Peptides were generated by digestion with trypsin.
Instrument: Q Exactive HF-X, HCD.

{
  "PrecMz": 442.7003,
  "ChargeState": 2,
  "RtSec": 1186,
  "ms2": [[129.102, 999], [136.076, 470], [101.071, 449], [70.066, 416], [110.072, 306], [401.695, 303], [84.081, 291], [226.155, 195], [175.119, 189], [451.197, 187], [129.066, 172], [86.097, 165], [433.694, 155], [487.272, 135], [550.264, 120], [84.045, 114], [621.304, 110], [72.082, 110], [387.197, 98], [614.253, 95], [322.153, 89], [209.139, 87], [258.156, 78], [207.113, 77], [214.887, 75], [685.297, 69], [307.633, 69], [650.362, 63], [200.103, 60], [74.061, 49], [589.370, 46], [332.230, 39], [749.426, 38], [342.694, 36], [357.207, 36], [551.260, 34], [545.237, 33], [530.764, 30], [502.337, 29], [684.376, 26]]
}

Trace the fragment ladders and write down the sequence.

The uncharged mass of the precursor at m/z 442.7003 (2+) is 883.386 Da.

y ions: C-terminus first, starting mass water plus a proton (19.018):
y1 175.119: +156.101 = R
y2 322.153: +147.034 = M(+15.99)
y3 451.197: +129.044 = E
y4 614.253: +163.056 = Y
y5 685.297: +71.044 = A
Delta (MH+ - last y): 199.10 = tentatively A + Q, order unknown

Result: [gap 199.10]AYEM[Oxidation]R, incomplete where a mass is shown.

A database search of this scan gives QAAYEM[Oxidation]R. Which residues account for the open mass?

QA weighs 199.096, for the gap of 199.10.
Its calculated mass is 883.386 Da, and the precursor gives 883.386.

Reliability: 0.99
Annotation: immonium E-H2O 84.045 | a1 101.071 | immonium Y 136.076 | y1 175.119 | b2 200.103 | y2-CH4SO 258.156 | y4++ 307.633 | y2 322.153 | y3-CH4SO 387.197 | precursor-H2O++ 433.694 | y3 451.197 | b5-H2O 545.237 | y4-CH4SO 550.264 | y4 614.253 | y5-CH4SO 621.304 | y5 685.297